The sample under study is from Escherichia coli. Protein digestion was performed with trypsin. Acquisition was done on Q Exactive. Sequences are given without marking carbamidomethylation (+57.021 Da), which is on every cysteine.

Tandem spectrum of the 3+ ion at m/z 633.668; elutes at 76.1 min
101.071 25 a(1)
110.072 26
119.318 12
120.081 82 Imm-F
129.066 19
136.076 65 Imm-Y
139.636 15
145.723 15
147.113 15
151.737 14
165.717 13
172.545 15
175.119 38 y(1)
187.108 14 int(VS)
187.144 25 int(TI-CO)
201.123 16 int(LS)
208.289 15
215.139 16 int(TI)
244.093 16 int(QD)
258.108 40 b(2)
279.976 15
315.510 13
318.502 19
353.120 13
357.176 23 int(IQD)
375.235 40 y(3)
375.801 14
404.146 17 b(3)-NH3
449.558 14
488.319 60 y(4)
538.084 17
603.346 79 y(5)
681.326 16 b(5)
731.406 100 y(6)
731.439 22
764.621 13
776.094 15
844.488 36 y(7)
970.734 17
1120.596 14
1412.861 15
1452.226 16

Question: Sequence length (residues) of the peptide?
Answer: Length: 16 residues.

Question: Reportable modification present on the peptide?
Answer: None to report.

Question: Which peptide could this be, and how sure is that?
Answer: QEYFLVSSTIQDILSR (confidence 99%)

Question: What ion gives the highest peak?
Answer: The ion observed at m/z 731.406 is y(6). It represents the last 6 residues (QDILSR), charge 1+.

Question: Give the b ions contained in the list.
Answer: b2 and b5.

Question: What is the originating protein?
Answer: Glycogen phosphorylase (glgP, P0AC86), residues 285 to 300.